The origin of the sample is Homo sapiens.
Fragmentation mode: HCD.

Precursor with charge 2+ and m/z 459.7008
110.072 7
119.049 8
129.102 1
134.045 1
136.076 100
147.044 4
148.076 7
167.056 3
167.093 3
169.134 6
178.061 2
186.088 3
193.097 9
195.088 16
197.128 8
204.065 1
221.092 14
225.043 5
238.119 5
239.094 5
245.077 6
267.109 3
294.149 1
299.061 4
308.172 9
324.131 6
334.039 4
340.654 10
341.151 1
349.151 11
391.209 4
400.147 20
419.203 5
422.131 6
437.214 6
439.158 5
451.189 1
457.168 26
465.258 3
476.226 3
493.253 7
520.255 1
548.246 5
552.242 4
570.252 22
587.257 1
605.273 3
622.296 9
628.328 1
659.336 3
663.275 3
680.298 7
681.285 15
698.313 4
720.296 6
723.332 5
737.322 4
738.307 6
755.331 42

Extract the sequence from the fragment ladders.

For the precursor at m/z 459.7008 in charge state 2+, the neutral mass is 917.387 Da.

y-ion ladder, read starting at the C-terminus, from H2O plus a proton (19.018):
y1 134.045: +115.027 = D
y3 400.147: +266.102 = a mass that would fit E + H
y4 457.168: +57.021 = G
y5 570.252: +113.084 = L/I
y6 698.313: +128.061 = Q
y7 755.331: +57.018 = G
Subtract the last y ion from the whole peptide (MH+): 163.06 = Y

b series | from N-terminus | start H+ (1.007):
b2 221.092: +220.085 = a mass that would fit G + Y
b3 349.151: +128.059 = Q

Together the steps give YGQLG[266.102]D, with each open stretch written as its mass. L is written for L/I.

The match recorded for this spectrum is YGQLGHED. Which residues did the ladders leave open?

- HE: calculated 266.102, observed 266.102
Calculated mass 917.388 Da; observed 917.387 Da.

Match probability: 0.99
Peak labels: immonium H (110.072) | y1 (134.045) | immonium Y (136.076) | internal-GH-28 (167.093) | internal-GQ (186.088) | a2 (193.097) | internal-GH (195.088) | b2 (221.092) | y2-18 (245.077) | internal-HE (267.109) | internal-LGH (308.172) | internal-GHE (324.131) | y6-18^2+ (340.654) | b3 (349.151) | y3 (400.147) | internal-LGHE (437.214) | y4-18 (439.158) | prec-17^2+ (451.189) | y4 (457.168) | y5-18 (552.242) | y5 (570.252) | y6-18 (680.298) | y6-17 (681.285) | y6 (698.313) | y7-18 (737.322) | y7-17 (738.307) | y7 (755.331)